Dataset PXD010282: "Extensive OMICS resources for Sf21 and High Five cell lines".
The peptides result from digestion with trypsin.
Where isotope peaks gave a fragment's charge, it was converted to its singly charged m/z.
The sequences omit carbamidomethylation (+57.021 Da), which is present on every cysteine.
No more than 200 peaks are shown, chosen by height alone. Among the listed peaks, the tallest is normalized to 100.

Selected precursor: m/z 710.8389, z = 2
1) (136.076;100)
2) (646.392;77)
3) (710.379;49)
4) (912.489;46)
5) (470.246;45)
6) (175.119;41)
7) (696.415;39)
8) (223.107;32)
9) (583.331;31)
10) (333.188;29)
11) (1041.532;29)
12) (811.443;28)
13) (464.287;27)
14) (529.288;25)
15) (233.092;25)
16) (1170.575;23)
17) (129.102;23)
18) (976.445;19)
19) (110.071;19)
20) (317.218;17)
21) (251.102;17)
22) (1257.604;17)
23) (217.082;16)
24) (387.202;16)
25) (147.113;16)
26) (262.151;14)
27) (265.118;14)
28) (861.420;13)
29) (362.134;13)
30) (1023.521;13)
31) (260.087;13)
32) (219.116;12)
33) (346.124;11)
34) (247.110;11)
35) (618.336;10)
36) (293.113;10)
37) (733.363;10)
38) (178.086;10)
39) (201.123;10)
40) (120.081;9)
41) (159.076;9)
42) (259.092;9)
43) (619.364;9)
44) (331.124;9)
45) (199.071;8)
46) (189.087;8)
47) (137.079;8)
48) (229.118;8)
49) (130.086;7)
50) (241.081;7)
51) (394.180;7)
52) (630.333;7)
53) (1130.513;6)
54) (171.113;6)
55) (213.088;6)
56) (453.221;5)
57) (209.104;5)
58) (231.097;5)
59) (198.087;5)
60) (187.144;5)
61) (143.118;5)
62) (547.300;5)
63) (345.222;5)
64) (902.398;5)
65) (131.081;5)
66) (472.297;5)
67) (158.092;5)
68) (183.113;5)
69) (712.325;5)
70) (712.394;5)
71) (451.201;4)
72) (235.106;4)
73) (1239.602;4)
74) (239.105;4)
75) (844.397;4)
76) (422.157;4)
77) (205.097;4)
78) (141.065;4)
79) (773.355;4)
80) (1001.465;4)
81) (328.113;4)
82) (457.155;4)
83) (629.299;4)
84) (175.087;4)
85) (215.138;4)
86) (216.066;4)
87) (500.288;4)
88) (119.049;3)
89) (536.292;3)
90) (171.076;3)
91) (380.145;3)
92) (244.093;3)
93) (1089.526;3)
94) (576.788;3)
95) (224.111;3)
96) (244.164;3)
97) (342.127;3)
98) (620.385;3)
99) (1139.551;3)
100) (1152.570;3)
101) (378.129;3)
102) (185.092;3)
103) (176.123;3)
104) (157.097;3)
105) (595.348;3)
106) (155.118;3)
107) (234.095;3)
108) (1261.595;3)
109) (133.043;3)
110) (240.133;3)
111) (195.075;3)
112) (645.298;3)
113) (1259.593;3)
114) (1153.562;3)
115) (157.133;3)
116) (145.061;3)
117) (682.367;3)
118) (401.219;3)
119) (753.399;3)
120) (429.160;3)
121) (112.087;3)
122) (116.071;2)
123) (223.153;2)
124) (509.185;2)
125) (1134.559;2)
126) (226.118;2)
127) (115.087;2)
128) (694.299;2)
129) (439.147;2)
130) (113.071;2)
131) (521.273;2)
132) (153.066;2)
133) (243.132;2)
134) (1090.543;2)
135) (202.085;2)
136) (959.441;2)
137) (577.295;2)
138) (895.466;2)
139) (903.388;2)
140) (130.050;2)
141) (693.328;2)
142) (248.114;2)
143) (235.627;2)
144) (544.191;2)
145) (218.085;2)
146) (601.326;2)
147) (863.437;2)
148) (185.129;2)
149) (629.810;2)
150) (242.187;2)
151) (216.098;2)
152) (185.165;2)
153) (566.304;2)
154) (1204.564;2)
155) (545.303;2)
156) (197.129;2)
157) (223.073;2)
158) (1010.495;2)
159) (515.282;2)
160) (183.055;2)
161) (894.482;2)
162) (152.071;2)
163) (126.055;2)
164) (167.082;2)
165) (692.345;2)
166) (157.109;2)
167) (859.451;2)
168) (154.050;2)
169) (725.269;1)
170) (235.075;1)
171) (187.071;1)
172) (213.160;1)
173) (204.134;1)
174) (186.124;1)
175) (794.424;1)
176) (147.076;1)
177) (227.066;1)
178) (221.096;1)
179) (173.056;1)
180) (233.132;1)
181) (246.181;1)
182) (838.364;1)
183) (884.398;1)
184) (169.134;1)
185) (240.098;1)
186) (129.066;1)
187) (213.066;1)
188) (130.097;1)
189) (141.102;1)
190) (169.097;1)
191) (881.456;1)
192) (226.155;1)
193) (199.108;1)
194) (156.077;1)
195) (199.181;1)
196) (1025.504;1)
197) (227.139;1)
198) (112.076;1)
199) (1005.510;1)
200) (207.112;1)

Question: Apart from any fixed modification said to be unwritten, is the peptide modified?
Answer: None.

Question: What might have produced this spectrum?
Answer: YSEETDLLHASR (confidence 0.99)

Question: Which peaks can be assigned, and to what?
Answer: immonium H (110.071), immonium R-NH3 (112.087), AS-CO internal (131.081), immonium Y (136.076), immonium Y iso1 (137.079), AS-H2O internal (141.065), y1-H2O (157.109), y1-NH3 (158.092), AS internal (159.076), y1 (175.119), y1 iso1 (176.123), SE-CO internal (189.087), SE-H2O internal (199.071), DL-CO internal (201.123), HA internal (209.104), ET-H2O internal (213.088), SE internal (217.082), SE internal iso1 (218.085), a2 (223.107), a2 iso1 (224.111), DL internal (229.118), ET internal (231.097), b2-H2O (233.092), b2-H2O iso1 (234.095), EE-H2O internal (241.081), b2 (251.102), EE internal (259.092), y2 (262.151), SEE-H2O internal (328.113), y3 (333.188), SEE internal (346.124), b3-H2O (362.134), b3 (380.145), y4-NH3 (453.221), y4 (470.246), b4 (509.185), y9++ (521.273), y5-NH3 (566.304), y10-H2O++ (576.788), y5 (583.331), y6 (696.415), b6 (725.269), y7 (811.443), y8-H2O (894.482), y8-NH3 (895.466), y8 (912.489), y9-H2O (1023.521), y9 (1041.532), y10-H2O (1152.570), y10 (1170.575), y11-H2O (1239.602), y11 (1257.604)

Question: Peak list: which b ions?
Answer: b2, b3, b4 and b6.

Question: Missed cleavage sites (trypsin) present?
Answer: Count: 0.

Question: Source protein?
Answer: UDP-N-acetylglucosamine--dolichyl-phosphate N-acetylglucosaminephosphotransferase (SFRICE_008308, A0A2H1V2K3, Spodoptera frugiperda), residues 298 to 309; it is shared, with other genes numbering 2.

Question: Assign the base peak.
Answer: m/z 136.076, ion immonium Y, the immonium ion of tyrosine.